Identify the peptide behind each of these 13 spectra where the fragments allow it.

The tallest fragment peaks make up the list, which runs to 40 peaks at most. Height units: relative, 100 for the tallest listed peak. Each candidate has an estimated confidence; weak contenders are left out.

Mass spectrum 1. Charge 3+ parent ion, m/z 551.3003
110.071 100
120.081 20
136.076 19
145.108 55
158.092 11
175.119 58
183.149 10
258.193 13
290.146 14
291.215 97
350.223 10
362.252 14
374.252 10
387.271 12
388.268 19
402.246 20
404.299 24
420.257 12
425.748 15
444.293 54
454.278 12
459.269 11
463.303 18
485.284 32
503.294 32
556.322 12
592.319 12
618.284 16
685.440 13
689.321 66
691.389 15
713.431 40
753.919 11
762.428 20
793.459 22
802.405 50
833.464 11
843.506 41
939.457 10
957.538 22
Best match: [+144.1021]-SGLTPLHLAAQEDR
Reliability: near certain
Other candidates: nothing close
Assignments:
110.071  H immonium
145.108  tag ion
158.092  y1-NH3
175.119  y1
290.146  y2
374.252  a3
402.246  b3
425.748  b7++
485.284  b4-H2O
503.294  b4
618.284  y5
685.440  a6
689.321  y6
713.431  b6
802.405  y7
939.457  y8

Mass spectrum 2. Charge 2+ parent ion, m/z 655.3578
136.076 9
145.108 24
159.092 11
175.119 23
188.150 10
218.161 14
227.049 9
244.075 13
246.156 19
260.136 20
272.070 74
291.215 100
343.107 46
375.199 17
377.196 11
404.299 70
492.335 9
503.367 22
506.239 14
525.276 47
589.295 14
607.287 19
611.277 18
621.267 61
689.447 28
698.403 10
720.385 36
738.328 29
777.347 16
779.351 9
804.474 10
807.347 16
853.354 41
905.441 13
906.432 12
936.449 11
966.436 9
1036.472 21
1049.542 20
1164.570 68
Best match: [+144.1021]-TEMDWVLK[+144.1021]
Reliability: near certain
Other candidates: nothing close
Assignments:
145.108  tag ion
159.092  W immonium
218.161  a1
246.156  b1
291.215  y1
375.199  b2
404.299  y2
503.367  y3
506.239  b3
621.267  b4
689.447  y4
779.351  a5
804.474  y5
807.347  b5

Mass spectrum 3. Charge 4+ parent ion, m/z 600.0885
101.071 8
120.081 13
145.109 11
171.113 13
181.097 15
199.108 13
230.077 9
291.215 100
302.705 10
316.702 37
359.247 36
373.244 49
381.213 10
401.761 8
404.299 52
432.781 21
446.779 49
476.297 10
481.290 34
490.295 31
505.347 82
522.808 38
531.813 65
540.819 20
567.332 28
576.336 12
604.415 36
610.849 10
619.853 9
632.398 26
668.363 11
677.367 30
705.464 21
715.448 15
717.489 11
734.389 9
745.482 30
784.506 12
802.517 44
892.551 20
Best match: [+144.1021]-K[+144.1021]SQIFSTASDNQPTVTIK[+144.1021]
Reliability: near certain
Other candidates: nothing close
Assignments:
101.071  Q immonium
120.081  F immonium
145.109  tag ion
171.113  PT-CO internal
181.097  PT-H2O internal
199.108  PT internal
230.077  DN internal
291.215  y1
316.702  b3++
373.244  b4++
401.761  y6++
404.299  y2
446.779  b5++
481.290  b6-H2O++
490.295  b6++
505.347  y3
522.808  y8++
531.813  b7-H2O++
540.819  b7++
567.332  b8-H2O++
576.336  b8++
604.415  y4
610.849  b9-H2O++
619.853  b9++
632.398  b3
668.363  b10-H2O++
677.367  b10++
705.464  y5
717.489  a4
734.389  b11++
745.482  b4
784.506  y6-H2O
802.517  y6
892.551  b5

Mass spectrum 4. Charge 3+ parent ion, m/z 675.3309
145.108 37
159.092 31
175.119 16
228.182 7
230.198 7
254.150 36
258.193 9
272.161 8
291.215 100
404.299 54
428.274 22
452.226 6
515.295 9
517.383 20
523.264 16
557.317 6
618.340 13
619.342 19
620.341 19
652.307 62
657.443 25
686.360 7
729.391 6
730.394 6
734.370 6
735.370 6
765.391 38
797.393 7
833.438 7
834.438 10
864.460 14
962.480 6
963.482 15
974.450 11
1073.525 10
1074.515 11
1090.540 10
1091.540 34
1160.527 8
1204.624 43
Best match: [+144.1021]-YSGAELVWC[+57.0215]QEEHK[+144.1021]
Reliability: near certain
Other candidates: nothing close
Assignments:
145.108  tag ion
159.092  W immonium
291.215  y1
428.274  y2
452.226  b3
523.264  b4
557.317  y3
652.307  b5
686.360  y4
765.391  b6
797.393  y5-NH3
864.460  b7
974.450  y6
1160.527  y7

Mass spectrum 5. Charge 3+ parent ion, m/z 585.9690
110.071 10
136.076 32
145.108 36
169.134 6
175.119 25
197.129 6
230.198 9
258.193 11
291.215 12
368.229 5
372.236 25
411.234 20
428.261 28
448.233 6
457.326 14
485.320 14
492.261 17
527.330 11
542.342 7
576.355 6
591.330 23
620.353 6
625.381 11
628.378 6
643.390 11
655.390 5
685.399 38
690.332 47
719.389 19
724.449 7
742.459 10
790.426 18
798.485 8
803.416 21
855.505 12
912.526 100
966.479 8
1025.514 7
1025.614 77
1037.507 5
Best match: [+144.1021]-M[+15.9949]TVVQAYIGGTHYR
Reliability: near certain
Other candidates: nothing close
Assignments:
110.071  H immonium
136.076  Y immonium
145.108  tag ion
175.119  y1
428.261  b3-CH4SO
492.261  b3
527.330  b4-CH4SO
591.330  b4
655.390  b5-CH4SO
690.332  y6
719.389  b5
790.426  b6
803.416  y7
966.479  y8
1037.507  y9

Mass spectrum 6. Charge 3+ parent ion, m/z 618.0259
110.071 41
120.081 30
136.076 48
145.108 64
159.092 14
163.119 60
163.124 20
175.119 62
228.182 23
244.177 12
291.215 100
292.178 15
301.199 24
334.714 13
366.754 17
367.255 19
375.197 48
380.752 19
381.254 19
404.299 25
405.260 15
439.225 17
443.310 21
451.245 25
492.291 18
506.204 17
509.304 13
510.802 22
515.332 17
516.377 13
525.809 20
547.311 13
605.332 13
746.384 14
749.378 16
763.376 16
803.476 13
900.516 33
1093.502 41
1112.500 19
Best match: [+144.1021]-VK[+144.1021]PFMTGAAEQIK[+144.1021]
Reliability: near certain
Other candidates: nothing close
Assignments:
120.081  F immonium
145.108  tag ion
244.177  b1
291.215  y1
380.752  b4++
404.299  y2
515.332  y3-NH3
516.377  b2
803.476  y6

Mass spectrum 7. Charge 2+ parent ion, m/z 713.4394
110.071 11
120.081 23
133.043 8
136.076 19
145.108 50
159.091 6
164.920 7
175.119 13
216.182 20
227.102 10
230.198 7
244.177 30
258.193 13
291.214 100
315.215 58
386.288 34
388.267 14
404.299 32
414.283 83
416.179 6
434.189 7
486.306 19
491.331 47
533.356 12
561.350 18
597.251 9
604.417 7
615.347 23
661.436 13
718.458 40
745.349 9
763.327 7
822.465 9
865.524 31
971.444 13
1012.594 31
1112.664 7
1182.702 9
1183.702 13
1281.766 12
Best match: [+144.1021]-VAVFFGGLSIK[+144.1021]
Reliability: near certain
Other candidates: nothing close
Assignments:
120.081  F immonium
145.108  tag ion
216.182  a1
244.177  b1
291.214  y1
315.215  b2
386.288  a3
404.299  y2
414.283  b3
491.331  y3
533.356  a4
561.350  b4
604.417  y4
661.436  y5
718.458  y6
822.465  b7
865.524  y7
1012.594  y8
1182.702  y10

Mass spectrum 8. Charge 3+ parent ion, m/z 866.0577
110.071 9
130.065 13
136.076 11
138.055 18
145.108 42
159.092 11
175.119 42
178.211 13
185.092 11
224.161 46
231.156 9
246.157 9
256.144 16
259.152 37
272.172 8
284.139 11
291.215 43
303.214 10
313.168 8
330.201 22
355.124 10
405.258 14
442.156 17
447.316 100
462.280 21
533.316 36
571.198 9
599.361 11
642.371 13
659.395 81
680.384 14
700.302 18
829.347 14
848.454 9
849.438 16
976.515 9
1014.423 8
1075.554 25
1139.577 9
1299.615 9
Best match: [+144.1021]-NPDNDEQGPWC[+57.0215]YTTDPDK[+144.1021]R
Reliability: near certain
Other candidates: nothing close
Assignments:
136.076  Y immonium
145.108  tag ion
159.092  W immonium
175.119  y1
224.161  y2++
231.156  a1
256.144  PW-CO internal
259.152  b1
284.139  PW internal
330.201  y4++
442.156  PDND internal
447.316  y2
571.198  PDNDE internal
642.371  y4-NH3
659.395  y4
700.302  b5
829.347  b6
976.515  y7
1014.423  b8
1139.577  y8
1299.615  y9

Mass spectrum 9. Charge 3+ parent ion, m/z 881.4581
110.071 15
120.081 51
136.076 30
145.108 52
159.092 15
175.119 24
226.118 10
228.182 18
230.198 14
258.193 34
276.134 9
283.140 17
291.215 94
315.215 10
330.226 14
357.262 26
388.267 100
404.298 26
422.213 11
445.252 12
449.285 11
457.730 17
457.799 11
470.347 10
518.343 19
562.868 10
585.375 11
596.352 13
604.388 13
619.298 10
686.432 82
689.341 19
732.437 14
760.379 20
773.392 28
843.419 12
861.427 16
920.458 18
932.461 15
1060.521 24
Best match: [+144.1021]-VAMQDATAQMAM[+15.9949]LQFISSGLPK[+144.1021]
Reliability: toss-up
Other candidates: [+144.1021]-VAMQDATAQM[+15.9949]AMLQFISSGLPK[+144.1021] - toss-up
The peaks do not settle the modification site.
Assignments under the best match:
120.081  F immonium
145.108  tag ion
291.215  y1
315.215  b2
388.267  y2
689.341  b5
732.437  y6
760.379  b6
843.419  b7-H2O
861.427  b7
932.461  b8
1060.521  b9

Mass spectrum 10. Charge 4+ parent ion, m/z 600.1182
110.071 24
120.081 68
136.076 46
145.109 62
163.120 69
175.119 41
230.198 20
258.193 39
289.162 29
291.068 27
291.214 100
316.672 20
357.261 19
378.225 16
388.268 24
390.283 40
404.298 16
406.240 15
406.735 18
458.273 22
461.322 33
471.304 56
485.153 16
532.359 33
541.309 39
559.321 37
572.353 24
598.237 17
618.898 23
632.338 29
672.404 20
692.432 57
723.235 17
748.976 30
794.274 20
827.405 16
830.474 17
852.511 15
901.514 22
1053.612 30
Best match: [+144.1021]-ALETLTGALFQRPPLIAAVK[+144.1021]
Reliability: near certain
Other candidates: nothing close
Assignments:
120.081  F immonium
145.109  tag ion
291.214  y1
390.283  y2
458.273  b3
461.322  y3
532.359  y4
541.309  b4-H2O
559.321  b4
618.898  y10++
672.404  b5
692.432  y11++
748.976  y12++
830.474  b7
901.514  b8

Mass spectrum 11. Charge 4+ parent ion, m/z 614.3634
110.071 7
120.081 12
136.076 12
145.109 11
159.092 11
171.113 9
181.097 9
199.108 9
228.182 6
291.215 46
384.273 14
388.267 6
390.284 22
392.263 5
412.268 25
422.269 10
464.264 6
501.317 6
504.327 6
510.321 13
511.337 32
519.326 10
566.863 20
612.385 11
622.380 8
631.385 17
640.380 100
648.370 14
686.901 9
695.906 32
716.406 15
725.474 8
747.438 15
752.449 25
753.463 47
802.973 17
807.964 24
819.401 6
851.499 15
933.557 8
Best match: [+144.1021]-PGIVELPTLEELK[+144.1021]VEEVK[+144.1021]
Reliability: near certain
Other candidates: nothing close
Assignments:
145.109  tag ion
171.113  GI internal
181.097  PT-H2O internal
199.108  PT internal
291.215  y1
384.273  a3
390.284  y2
412.268  b3
501.317  y3-H2O
510.321  y6++
511.337  b4
519.326  y3
566.863  y7++
612.385  a5
631.385  y8++
640.380  b5
648.370  y4
686.901  y9-H2O++
695.906  y9++
725.474  a6
747.438  y5
752.449  y10++
753.463  b6
802.973  y11++
851.499  y12++
933.557  b8-H2O

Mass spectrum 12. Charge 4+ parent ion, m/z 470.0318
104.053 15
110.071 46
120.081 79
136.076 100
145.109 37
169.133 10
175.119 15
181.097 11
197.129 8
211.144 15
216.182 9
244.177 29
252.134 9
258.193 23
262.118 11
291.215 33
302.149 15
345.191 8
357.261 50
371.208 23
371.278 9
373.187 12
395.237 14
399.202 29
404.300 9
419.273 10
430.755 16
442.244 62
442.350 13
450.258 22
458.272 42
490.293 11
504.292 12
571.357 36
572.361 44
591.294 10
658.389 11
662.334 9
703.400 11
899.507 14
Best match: [+144.1021]-SGK[+144.1021]LDAFLVLEQLR
Reliability: very likely
Other candidates: nothing close
Assignments:
120.081  F immonium
145.109  tag ion
175.119  y1
395.237  b5++
430.755  b6++
504.292  b7++
658.389  y5

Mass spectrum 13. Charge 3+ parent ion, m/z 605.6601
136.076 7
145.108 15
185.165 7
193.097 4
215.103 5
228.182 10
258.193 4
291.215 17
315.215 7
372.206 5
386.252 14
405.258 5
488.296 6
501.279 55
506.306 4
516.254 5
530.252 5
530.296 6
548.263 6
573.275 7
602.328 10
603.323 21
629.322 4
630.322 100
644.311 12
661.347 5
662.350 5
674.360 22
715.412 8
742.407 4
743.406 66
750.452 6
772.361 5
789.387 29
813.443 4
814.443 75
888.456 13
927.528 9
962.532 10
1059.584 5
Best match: [+144.1021]-AANNGALPPDLSYIVR
Reliability: toss-up
Other candidates: nothing close
Assignments:
136.076  Y immonium
145.108  tag ion
530.296  y9++
750.452  y6
962.532  y8
1059.584  y9

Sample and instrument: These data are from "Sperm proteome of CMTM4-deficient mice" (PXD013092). Organism of origin: Mus musculus. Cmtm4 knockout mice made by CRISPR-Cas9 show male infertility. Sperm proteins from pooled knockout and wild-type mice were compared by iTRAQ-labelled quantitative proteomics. Protease used: trypsin. The peptides were measured on Q Exactive.